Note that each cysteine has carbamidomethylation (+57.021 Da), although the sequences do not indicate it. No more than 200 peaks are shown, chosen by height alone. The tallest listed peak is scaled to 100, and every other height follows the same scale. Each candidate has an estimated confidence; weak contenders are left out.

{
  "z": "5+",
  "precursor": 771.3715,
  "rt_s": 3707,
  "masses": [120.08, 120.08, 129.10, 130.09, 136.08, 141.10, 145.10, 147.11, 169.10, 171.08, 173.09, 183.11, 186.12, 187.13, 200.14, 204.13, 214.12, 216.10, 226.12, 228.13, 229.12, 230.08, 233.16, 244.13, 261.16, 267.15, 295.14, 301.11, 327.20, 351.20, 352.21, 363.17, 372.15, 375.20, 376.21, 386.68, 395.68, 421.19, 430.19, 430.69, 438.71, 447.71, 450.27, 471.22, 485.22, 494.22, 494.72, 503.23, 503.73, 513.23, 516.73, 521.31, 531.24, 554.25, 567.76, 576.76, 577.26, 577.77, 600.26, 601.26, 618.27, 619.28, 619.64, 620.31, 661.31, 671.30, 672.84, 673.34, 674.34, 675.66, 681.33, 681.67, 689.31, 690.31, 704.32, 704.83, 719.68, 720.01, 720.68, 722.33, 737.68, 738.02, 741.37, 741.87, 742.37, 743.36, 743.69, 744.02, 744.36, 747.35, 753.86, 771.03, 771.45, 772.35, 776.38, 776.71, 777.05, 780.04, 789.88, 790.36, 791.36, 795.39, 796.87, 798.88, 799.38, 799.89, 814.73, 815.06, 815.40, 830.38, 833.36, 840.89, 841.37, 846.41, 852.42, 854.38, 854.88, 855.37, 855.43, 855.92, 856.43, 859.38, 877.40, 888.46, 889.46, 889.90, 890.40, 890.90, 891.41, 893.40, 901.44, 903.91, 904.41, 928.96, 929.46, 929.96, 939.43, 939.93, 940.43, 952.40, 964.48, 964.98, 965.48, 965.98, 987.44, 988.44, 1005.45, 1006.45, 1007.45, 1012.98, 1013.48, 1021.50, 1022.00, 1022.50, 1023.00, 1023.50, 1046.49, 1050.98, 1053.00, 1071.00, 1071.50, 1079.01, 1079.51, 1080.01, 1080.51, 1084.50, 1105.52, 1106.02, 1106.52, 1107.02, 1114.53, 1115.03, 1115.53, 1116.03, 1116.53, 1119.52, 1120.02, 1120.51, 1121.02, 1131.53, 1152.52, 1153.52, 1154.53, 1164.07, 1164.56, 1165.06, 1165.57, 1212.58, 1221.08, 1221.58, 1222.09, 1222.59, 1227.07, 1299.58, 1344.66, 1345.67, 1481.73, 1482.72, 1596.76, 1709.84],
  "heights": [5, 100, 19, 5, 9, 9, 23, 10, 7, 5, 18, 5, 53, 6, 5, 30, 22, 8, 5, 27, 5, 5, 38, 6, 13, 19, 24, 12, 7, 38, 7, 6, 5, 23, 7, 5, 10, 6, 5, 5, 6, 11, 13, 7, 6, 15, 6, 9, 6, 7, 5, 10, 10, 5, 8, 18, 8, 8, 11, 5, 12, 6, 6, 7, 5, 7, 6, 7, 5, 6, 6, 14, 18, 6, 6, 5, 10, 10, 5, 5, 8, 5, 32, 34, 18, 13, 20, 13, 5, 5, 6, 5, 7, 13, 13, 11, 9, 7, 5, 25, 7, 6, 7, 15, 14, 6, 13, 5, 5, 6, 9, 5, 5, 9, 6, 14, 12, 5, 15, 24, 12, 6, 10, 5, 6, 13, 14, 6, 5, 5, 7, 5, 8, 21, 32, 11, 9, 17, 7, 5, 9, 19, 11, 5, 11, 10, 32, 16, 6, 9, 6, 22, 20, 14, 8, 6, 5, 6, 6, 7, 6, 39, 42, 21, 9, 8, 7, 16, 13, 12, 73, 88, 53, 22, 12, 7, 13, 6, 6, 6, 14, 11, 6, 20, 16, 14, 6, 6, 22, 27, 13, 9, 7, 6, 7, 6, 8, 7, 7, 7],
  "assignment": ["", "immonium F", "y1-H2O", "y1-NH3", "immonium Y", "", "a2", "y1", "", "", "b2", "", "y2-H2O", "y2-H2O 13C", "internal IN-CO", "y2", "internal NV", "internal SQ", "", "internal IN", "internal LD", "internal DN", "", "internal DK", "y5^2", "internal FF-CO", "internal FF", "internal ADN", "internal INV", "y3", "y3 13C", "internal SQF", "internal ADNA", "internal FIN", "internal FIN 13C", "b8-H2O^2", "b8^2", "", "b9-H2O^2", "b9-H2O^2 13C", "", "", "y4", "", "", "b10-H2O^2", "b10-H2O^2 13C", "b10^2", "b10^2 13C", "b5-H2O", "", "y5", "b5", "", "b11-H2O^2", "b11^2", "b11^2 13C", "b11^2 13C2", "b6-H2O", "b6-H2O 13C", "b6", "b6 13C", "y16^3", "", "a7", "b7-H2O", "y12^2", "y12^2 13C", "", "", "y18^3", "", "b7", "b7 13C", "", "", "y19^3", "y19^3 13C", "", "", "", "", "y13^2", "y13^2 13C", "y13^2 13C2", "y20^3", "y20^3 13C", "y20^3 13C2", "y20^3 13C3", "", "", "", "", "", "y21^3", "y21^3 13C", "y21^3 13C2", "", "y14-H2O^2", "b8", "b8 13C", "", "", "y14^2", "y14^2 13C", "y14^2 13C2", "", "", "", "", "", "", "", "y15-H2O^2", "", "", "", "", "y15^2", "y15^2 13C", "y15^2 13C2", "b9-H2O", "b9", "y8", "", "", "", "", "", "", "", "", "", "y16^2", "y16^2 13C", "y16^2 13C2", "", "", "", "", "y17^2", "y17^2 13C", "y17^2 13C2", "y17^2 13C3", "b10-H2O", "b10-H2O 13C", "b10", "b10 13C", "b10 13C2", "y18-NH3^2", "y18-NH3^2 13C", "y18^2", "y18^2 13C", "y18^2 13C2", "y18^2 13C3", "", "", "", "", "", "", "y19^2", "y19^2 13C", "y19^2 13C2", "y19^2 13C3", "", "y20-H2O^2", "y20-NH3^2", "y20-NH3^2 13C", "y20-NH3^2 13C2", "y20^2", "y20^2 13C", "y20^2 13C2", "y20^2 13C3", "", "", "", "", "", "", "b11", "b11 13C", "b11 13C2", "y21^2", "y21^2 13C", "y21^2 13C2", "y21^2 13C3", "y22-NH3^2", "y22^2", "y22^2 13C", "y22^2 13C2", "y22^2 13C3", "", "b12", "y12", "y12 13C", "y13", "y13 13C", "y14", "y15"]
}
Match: TADKDSATSQFFINVADNAFLDHGQRDFGYAVFGK (confidence 0.99)
Molecular formula: C173H250N46O55
Calculated monoisotopic mass: 3851.8180 Da
Bonds covered: 26 of 34
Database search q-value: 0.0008
Protein: Peptidyl-prolyl cis-trans isomerase A (ppiA, P0AFL5)
Position in protein: 117-151
Residues whose order the peaks leave open: T1-A2, D3-D5, G24-D27, F28-Y30

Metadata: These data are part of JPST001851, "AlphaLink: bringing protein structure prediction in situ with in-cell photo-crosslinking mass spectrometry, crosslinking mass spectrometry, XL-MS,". Sample source (organism): Escherichia coli. Photo-leucine labelled E. coli UV-crosslinked in cells; membrane enrichment, SDS-PAGE in-gel trypsin digestion, SCX then SEC fractionation; C18 nanoLC on Orbitrap Fusion Lumos, DDA, decision-tree HCD, Orbitrap MS2. Digested with trypsin. The mass spectrometer was Orbitrap Fusion Lumos.